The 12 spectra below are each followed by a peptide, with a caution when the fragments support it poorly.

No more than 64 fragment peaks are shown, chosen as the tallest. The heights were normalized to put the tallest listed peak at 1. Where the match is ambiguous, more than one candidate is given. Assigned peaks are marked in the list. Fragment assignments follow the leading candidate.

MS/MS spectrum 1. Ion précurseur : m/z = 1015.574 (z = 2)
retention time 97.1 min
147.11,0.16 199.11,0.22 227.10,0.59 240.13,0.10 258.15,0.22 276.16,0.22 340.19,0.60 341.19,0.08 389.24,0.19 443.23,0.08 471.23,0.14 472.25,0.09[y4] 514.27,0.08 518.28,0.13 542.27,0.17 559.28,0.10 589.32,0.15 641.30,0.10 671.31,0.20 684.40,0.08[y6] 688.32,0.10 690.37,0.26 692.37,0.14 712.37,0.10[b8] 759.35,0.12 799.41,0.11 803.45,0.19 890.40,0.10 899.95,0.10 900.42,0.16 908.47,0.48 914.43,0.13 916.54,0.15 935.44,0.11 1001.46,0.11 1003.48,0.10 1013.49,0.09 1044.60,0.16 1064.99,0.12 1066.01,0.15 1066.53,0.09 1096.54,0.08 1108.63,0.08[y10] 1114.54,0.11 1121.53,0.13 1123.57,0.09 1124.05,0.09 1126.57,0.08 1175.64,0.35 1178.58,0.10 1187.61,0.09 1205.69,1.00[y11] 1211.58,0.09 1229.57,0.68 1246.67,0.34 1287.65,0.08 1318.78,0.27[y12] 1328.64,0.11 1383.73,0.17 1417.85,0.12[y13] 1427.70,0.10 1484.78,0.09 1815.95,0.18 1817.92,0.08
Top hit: GGEGALQVLPPLVDVIPEAR (probable, 90%)
Modifications: none
Measured neutral mass: 2029.133 Da
Order not fixed by the main ion series: G1-Q7, P11-D14, V15-I16, P17-R20

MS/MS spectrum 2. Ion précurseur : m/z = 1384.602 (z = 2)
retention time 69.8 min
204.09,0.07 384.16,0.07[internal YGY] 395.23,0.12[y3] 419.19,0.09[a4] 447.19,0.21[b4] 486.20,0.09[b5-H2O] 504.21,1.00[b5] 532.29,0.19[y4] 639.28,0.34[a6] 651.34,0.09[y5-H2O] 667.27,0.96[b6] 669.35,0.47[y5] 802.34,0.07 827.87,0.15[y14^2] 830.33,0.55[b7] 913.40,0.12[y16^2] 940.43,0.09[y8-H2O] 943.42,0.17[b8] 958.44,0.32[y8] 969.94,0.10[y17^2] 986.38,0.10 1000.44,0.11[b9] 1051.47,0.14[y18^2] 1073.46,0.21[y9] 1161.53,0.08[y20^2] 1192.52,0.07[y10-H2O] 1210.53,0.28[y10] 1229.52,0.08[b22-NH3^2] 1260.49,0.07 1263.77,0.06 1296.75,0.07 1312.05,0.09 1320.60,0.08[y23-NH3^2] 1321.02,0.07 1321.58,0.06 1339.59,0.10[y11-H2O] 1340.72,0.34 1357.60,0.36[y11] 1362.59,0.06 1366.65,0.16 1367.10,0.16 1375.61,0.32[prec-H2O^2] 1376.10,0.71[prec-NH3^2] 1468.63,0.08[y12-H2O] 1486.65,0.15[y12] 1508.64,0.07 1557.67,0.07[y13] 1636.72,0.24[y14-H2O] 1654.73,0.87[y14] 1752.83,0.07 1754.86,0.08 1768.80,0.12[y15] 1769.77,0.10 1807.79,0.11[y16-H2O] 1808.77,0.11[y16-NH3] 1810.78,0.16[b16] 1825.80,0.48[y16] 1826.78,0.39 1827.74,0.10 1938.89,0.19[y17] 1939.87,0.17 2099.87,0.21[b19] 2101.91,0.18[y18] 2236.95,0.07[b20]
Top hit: (pyro)-QATYGYYLGNPAEFHDSSDHHTFK (confident, 99%)
Modifications: cyclisation to pyroglutamate on the N-terminus
Measured neutral mass: 2767.189 Da
Order not fixed by the main ion series: Q1-Y4, S17-D19, T22-K24

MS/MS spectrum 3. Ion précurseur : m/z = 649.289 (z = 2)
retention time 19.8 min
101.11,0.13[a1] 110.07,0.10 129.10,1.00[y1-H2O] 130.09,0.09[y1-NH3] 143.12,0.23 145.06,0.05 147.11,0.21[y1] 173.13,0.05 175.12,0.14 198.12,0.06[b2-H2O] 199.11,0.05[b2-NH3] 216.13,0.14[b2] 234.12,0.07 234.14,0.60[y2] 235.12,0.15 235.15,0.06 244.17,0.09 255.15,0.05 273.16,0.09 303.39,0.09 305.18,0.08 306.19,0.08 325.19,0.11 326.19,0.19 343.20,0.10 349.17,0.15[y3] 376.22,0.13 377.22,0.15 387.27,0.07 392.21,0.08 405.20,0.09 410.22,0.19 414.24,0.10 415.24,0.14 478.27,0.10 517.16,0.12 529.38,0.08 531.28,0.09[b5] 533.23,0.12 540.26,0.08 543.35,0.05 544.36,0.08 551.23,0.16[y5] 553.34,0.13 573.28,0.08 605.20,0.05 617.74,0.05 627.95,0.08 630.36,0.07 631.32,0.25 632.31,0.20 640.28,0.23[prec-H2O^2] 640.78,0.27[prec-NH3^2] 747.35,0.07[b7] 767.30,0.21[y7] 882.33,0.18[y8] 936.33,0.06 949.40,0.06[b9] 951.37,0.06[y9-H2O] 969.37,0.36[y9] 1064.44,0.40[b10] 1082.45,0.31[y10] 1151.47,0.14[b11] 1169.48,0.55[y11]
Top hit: KSLSDSESDDSK (confident, 99%)
Modifications: none
Measured neutral mass: 1296.563 Da
Order not fixed by the main ion series: S6-E7, S8-D9

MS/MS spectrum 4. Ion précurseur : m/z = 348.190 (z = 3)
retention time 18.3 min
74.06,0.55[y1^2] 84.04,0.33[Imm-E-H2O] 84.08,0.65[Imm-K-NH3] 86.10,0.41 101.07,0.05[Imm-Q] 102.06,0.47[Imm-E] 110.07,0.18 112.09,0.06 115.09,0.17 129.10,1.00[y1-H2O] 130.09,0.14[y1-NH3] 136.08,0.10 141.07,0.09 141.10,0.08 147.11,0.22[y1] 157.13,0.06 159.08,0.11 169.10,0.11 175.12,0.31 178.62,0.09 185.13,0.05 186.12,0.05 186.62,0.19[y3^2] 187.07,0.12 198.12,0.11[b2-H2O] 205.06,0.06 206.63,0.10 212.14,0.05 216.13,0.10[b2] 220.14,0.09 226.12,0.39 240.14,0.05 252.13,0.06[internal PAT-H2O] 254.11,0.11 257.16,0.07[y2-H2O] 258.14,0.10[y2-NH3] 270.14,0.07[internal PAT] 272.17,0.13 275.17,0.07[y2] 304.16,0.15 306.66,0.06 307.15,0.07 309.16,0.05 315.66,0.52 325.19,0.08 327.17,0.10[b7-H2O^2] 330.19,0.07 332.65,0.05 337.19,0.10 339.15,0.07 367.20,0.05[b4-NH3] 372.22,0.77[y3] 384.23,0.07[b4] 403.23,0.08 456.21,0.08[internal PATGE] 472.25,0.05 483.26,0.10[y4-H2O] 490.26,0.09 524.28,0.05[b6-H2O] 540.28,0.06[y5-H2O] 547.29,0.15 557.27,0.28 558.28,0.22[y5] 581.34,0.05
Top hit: SKPATGEPQK (confident, 99%)
Modifications: none
Measured neutral mass: 1041.548 Da
Order not fixed by the main ion series: S1-K2, P3-A4, G6-E7

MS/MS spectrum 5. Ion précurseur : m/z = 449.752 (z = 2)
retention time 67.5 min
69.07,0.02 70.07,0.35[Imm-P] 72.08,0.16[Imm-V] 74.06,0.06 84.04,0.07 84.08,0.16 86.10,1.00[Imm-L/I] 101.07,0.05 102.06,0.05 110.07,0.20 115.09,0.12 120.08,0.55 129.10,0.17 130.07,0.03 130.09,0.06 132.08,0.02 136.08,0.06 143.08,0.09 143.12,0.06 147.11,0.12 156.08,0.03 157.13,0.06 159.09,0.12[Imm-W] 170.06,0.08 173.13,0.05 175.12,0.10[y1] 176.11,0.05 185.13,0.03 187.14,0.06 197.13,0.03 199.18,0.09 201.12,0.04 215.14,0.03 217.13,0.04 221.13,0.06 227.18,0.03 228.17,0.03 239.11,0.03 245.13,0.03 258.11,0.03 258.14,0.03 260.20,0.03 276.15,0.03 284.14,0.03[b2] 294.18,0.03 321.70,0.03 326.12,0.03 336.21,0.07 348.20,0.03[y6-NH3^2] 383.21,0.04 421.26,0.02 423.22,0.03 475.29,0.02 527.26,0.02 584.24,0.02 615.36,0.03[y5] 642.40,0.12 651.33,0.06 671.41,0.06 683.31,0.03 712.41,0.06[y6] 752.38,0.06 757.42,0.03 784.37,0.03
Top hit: WPNVNLR (possible, 40%)
Measured neutral mass: 897.489 Da

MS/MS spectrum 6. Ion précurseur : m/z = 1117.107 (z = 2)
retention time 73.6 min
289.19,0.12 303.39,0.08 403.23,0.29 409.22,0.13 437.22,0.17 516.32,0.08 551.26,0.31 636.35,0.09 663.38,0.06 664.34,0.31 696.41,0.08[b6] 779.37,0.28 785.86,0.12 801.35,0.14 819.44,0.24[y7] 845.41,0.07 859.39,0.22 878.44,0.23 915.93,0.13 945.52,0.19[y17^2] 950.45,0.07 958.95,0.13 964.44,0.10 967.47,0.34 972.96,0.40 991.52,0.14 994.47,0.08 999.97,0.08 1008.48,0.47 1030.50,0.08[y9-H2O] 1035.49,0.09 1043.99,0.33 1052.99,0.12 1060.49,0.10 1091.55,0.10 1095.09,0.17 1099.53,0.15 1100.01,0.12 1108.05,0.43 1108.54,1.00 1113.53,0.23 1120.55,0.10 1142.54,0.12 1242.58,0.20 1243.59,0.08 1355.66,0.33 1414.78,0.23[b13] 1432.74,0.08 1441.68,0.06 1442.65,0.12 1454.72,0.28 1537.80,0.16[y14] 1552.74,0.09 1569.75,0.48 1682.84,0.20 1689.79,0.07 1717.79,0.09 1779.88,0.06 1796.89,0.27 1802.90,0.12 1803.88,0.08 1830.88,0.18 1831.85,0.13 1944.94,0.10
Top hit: TLEPVRPPVVPNDYVPSPTR (possible, 60%)
Measured neutral mass: 2232.199 Da

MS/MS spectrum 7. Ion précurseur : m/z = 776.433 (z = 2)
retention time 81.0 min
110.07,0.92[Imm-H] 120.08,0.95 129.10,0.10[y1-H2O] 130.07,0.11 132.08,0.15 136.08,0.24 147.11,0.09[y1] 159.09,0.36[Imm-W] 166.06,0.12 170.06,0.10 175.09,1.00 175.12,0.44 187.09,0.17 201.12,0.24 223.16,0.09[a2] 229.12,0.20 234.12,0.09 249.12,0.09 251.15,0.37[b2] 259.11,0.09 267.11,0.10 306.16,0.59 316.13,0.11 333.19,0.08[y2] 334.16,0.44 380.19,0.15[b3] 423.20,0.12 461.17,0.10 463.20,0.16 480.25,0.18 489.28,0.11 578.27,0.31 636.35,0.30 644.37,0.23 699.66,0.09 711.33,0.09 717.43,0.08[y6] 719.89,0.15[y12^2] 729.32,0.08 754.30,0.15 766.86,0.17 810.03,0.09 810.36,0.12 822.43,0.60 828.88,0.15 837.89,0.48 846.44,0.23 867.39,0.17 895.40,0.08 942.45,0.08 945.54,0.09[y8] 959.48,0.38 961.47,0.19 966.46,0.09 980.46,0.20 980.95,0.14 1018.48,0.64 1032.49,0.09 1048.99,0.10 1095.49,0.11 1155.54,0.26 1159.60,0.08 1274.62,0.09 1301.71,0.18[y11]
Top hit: LHEQVLDLGLTWK (confident, 99%)
Modifications: none
Measured neutral mass: 1550.851 Da
Order not fixed by the main ion series: Q4-V5, L6-D7, L8-T11

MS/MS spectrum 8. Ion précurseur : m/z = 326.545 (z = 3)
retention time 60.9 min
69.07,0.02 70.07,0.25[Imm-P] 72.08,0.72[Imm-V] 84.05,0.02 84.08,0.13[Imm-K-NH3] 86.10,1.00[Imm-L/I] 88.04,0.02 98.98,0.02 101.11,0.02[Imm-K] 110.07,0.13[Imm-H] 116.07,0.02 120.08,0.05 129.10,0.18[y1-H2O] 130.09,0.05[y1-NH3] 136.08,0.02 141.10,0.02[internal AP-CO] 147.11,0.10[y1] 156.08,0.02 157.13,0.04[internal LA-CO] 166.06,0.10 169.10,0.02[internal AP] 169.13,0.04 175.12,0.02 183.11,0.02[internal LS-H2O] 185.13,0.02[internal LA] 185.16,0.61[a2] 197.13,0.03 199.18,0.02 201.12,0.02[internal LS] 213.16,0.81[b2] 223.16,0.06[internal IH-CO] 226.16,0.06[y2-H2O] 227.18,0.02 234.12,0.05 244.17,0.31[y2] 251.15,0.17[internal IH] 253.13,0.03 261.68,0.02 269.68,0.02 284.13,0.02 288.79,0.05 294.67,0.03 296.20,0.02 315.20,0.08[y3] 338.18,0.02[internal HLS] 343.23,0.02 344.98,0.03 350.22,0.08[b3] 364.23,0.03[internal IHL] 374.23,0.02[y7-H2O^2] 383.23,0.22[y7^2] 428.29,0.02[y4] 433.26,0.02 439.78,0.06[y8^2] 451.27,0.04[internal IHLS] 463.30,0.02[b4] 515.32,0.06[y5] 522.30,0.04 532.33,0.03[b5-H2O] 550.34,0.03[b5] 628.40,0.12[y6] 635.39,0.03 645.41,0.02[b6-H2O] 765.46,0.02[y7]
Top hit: VIHLSLAPK (confident, 99%)
Modifications: none
Measured neutral mass: 976.613 Da
Order not fixed by the main ion series: none

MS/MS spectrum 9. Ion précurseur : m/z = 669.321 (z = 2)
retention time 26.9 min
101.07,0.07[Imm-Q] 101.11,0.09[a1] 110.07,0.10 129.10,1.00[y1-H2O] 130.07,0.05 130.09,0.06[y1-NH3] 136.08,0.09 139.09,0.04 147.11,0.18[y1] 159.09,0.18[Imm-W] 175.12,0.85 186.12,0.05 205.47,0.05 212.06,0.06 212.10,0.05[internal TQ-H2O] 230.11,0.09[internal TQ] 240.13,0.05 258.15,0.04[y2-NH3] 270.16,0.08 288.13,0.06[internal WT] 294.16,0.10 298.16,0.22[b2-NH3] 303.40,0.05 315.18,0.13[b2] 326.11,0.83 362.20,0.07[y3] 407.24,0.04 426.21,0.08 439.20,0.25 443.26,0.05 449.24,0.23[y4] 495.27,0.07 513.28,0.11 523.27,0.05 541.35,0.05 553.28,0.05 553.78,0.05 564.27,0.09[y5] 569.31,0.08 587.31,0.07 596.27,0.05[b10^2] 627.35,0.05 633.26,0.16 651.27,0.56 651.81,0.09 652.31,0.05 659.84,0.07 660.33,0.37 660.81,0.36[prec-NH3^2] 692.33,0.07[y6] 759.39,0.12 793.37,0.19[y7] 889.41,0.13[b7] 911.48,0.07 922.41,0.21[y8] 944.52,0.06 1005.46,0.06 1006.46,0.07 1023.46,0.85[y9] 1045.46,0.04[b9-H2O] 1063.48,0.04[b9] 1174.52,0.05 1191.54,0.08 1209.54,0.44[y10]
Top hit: KWTETQDSSQK (confident, 99%)
Modifications: none
Measured neutral mass: 1336.627 Da
Order not fixed by the main ion series: none

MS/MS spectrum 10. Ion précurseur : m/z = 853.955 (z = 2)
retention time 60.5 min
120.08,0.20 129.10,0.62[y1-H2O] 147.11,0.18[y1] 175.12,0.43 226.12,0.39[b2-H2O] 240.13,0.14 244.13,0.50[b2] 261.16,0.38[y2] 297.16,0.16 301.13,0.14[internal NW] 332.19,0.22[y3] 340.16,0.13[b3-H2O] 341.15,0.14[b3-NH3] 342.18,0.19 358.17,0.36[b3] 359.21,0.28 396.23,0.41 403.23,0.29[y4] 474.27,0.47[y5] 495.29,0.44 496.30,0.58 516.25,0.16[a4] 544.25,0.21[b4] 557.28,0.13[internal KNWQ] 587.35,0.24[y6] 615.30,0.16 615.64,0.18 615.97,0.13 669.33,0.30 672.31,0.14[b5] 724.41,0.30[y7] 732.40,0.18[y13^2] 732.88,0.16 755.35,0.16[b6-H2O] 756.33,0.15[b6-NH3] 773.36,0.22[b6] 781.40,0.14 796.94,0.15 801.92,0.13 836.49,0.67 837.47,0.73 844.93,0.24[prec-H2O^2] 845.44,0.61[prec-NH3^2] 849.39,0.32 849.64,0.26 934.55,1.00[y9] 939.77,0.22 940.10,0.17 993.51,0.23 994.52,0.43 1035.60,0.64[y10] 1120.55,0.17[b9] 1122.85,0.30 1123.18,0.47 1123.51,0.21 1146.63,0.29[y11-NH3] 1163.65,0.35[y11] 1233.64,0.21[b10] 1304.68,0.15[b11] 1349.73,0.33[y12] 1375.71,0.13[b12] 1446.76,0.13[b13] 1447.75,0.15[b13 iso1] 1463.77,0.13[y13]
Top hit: DKNWQTPLHIAAANK (confident, 99%)
Modifications: none
Measured neutral mass: 1705.895 Da
Order not fixed by the main ion series: D1-K2, P7-L8

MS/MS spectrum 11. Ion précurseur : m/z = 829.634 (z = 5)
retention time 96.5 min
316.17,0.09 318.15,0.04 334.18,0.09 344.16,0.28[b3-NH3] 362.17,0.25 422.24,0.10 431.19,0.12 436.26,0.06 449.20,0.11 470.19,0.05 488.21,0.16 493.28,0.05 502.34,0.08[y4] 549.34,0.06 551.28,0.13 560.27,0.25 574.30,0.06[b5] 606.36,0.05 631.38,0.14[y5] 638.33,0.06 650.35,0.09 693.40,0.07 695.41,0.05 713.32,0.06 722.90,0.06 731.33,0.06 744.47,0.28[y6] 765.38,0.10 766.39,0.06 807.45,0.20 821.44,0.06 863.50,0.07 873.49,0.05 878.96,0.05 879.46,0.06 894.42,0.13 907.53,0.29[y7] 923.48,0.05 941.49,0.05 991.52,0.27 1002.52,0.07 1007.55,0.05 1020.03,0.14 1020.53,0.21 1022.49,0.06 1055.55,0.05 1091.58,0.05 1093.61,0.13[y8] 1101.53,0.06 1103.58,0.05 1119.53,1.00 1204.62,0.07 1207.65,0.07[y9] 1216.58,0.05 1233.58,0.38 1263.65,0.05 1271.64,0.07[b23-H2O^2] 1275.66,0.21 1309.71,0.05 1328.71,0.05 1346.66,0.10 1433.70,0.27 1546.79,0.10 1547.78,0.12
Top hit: VFNNVLLQQTQHLDSHGEPTITSLYTNWYLETLLR (possible, 60%)
Measured neutral mass: 4143.134 Da

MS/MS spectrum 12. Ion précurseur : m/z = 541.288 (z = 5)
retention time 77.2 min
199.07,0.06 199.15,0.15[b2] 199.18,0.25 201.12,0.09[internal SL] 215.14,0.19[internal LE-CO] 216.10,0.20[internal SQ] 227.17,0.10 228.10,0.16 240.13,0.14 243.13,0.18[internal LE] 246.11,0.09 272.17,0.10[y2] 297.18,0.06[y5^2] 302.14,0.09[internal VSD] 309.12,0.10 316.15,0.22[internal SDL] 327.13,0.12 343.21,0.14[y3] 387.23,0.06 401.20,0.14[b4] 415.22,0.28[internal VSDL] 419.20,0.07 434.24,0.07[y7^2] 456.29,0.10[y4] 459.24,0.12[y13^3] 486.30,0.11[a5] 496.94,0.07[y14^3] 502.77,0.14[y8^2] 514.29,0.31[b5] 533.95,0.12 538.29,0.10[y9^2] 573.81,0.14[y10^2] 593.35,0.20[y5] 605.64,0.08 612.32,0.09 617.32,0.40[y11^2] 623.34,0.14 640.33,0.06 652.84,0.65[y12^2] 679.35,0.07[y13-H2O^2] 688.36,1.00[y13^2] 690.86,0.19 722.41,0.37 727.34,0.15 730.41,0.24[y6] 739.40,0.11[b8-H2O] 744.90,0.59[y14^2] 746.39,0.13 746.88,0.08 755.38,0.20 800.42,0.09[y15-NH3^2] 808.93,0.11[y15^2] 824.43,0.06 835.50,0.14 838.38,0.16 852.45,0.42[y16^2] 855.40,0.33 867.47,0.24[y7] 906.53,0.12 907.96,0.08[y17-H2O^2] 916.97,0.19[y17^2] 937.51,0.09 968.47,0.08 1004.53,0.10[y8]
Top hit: VVSDLVGSLESQLAASAAHHHHLAPR (confident, 99%)
Modifications: none
Measured neutral mass: 2701.404 Da
Order not fixed by the main ion series: S3-D4, V6-L9, P25-R26

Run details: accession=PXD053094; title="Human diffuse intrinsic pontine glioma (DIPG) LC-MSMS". Taxon: Homo sapiens. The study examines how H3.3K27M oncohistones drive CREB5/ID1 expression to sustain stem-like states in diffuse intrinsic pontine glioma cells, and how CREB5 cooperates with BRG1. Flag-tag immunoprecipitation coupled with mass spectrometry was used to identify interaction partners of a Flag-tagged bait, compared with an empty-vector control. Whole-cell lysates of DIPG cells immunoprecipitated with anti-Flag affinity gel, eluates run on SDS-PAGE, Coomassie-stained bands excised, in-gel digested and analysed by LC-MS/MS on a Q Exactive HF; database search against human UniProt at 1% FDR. Cleaved with trypsin. Spectra from Q Exactive HF, fragmentation method HCD.